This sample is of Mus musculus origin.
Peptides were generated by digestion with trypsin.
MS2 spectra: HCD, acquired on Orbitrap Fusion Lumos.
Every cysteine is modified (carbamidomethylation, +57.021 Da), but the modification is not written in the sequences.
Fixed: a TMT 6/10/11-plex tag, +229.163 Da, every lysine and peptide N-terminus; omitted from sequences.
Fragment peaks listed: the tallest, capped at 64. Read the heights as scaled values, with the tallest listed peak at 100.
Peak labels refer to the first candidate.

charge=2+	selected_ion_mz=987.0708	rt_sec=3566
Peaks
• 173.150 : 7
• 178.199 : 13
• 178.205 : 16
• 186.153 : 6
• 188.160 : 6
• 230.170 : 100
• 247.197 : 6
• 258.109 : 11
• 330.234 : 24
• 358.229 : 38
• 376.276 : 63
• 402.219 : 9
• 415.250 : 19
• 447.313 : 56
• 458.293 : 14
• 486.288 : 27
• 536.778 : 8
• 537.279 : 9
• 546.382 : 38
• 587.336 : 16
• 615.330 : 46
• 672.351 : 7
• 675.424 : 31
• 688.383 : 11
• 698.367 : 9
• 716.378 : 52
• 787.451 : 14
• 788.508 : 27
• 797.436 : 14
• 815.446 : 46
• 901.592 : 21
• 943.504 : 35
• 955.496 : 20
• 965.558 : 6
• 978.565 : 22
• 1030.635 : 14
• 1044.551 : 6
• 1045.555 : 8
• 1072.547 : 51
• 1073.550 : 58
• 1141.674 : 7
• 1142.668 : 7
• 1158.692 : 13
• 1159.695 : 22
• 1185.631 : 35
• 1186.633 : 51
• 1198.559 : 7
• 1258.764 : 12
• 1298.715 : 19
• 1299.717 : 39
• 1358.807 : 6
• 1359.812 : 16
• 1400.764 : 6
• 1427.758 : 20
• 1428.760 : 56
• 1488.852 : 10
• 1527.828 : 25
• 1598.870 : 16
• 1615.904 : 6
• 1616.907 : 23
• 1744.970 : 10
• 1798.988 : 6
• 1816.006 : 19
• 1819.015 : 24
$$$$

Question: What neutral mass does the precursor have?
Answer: With 1.00728 as the proton mass, (m/z − 1.00728) × 2 = 1972.127 Da.

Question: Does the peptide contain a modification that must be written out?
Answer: No, nothing to report.

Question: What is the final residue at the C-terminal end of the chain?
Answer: Lysine [K].

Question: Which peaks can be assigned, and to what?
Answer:
| m/z | ion |
|---|---|
| 376.276 | y1+ |
| 447.313 | y2+ |
| 546.382 | y3+ |
| 675.424 | y4+ |
| 788.508 | y5+ |
| 901.592 | y6+ |
| 1030.635 | y7+ |
| 1158.692 | y8+ |
| 1358.807 | y10+ |
| 1615.904 | y13+ |
| 358.229 | b1+ |
| 415.250 | b2+ |
| 486.288 | b3+ |
| 615.330 | b4+ |
| 716.378 | b5+ |
| 815.446 | b6+ |
| 943.504 | b7+ |
| 1072.547 | b8+ |
| 1185.631 | b9+ |
| 1298.715 | b10+ |
| 1427.758 | b11+ |
| 1141.674 | y8-NH3+ |
| 1598.870 | y13-NH3+ |
| 698.367 | b5-H2O+ |
| 797.436 | b6-H2O+ |
| 330.234 | a1+ |
| 458.293 | a3+ |
| 587.336 | a4+ |
| 688.383 | a5+ |
| 787.451 | a6+ |
| 1044.551 | a8+ |
| 978.565 | parent-NH3++ |
| 258.109 | int QE |
| 230.170 | cleaved tag |
| 1045.555 | a8+ isotope |
| 1073.550 | b8+ isotope |
| 1142.668 | y8-NH3+ isotope |

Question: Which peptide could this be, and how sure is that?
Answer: QGAETVQELLEVAK
Conf.: firm